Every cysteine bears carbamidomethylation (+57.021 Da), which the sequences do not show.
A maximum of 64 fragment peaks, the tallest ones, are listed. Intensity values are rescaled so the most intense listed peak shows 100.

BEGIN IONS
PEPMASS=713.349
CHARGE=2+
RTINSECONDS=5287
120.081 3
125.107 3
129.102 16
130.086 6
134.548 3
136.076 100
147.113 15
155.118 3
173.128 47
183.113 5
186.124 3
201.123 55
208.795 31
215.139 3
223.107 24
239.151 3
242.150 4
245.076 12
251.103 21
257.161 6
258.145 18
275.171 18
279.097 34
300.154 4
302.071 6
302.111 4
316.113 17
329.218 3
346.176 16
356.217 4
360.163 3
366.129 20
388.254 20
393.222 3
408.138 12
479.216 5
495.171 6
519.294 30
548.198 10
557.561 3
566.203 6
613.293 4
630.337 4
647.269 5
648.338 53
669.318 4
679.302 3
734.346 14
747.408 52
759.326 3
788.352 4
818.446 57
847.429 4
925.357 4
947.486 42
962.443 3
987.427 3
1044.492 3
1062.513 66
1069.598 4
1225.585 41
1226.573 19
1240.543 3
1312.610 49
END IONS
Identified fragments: 147.113 = y1 | 275.171 = y2 | 388.254 = y3 | 519.294 = y4 | 648.338 = y5 | 747.408 = y6 | 818.446 = y7 | 947.486 = y8 | 1062.513 = y9 | 1225.585 = y10 | 613.293 = y10++ | 1312.610 = y11 | 201.123 = b2 | 479.216 = b4 | 679.302 = b6 | 129.102 = y1-H2O | 130.086 = y1-NH3 | 257.161 = y2-H2O | 258.145 = y2-NH3 | 630.337 = y5-H2O | 1044.492 = y9-H2O | 183.113 = b2-H2O | 346.176 = b3-H2O | 173.128 = a2 | 223.107 = int SY-CO | 242.150 = int LQ | 245.076 = int DE | 251.103 = int SY | 279.097 = int YD | 300.154 = int EAV | 316.113 = int DEA | 366.129 = int SYD | 408.138 = int YDE | 495.171 = int SYDE | 136.076 = Imm-Y
ID: ISYDEAVEMLQK 99%
Mods: none; Elemental formula: C62H100N14O22S; Calculated monoisotopic mass: 1424.6857 Da; Share of listed intensity explained: 85%; Source protein: Asparagine--tRNA ligase (asnS, A0A3Q8CXE5); Protein positions: 279-290; Protein's organism: Liquorilactobacillus hordei; Residues whose order the peaks leave open: none

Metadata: The sample: organism: Liquorilactobacillus hordei; strain: TMW 1.1822; material: whole culture cells; treatment: none (single culture); time: 10 hour; medium: water kefir medium. The peptides result from digestion with trypsin. The measurements used Q Exactive HF as the mass spectrometer and HCD for fragmentation.